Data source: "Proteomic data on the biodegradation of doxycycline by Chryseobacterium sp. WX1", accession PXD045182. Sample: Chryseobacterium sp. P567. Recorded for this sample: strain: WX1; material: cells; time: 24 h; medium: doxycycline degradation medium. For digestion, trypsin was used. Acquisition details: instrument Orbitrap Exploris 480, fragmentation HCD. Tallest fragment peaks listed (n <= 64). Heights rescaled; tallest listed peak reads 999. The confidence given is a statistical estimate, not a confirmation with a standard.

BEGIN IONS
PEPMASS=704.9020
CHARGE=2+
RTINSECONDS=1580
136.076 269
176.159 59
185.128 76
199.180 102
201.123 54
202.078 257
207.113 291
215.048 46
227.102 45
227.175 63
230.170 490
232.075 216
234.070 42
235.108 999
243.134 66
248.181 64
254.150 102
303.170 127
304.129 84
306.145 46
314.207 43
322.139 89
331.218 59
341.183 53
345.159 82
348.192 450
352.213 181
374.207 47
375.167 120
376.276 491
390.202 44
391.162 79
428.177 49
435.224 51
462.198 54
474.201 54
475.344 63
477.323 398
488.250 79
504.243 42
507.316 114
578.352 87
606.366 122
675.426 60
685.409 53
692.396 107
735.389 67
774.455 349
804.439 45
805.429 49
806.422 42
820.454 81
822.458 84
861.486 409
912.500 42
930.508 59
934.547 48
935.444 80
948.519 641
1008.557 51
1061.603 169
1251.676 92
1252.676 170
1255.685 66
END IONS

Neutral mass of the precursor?
(m/z − 1.00728) × 2 = 1407.789 Da.

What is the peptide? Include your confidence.
YALLSSAPETK(+229.16)
Confidence in the match: probable, 90%

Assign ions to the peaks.
235.108 → b2
948.519 → y7
376.276 → y1
230.170 → whole tag
348.192 → b3
861.486 → y6
477.323 → y2
774.455 → y5
207.113 → a2
136.076 → imm. Y
1061.603 → y8
606.366 → y3
199.180 → LL-CO internal
185.128 → AL internal
227.175 → LL internal
930.508 → y7-H2O
201.123 → LS internal
685.409 → y4-H2O
227.102 → PE internal
314.207 → LLS internal

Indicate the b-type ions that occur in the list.
b2 and b3.